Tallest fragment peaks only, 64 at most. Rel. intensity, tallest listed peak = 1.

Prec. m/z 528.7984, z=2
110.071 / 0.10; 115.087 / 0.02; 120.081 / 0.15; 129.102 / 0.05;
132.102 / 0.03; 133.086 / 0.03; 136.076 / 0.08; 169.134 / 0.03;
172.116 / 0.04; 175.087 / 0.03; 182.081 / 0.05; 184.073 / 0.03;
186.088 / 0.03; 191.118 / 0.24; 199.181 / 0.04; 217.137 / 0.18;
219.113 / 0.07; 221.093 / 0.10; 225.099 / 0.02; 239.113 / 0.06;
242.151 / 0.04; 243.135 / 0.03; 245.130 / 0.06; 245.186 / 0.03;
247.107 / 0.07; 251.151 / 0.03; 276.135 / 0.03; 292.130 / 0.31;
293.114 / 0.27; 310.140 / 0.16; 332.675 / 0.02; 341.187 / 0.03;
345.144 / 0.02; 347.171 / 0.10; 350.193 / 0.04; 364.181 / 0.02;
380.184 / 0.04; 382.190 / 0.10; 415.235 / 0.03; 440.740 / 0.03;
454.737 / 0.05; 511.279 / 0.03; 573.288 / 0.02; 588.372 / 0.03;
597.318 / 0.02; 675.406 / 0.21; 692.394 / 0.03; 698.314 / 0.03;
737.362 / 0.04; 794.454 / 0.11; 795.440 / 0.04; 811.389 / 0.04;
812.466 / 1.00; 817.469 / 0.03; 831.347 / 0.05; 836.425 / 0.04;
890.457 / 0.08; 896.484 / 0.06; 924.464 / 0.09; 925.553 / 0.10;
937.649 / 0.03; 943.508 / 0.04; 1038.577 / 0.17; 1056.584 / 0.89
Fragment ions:
132.102	y1+
588.372	y5+
675.406	y6+
812.466	y7+
925.553	y8+
245.130	b2+
382.190	b3+
597.318	b5+
242.151	y2-H2O+
243.135	y2-NH3+
794.454	y7-H2O+
795.440	y7-NH3+
364.181	b3-H2O+
692.394	b6-H2O+
454.737	b8-NH3++
217.137	a2+
1056.584	precursor+
110.071	Imm-H
Proposed peptide: MLHSKLSQL 99%
Modified residues: none
Theoretical neutral mass: 1055.5798 Da
Error: +2.4 ppm
Intensity explained: 50%
Protein: Cytoskeleton-associated protein 5 (CKAP5, Q14008)
Residues: 1977-1985
Species: Homo sapiens
Neutral mass: 1055.582 Da
Residues whose order the peaks leave open: L6-Q8

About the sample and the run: This sample is of Homo sapiens origin. Recorded for this sample: material: primary tumor tissue (colon); clinical group: colorectal adenocarcinoma; extract: HLA class I peptides (W6/32 immunoprecipitation). Keep in mind that nobody digested this sample with a protease before measuring it. Tandem mass spectra were obtained on Orbitrap Ascend.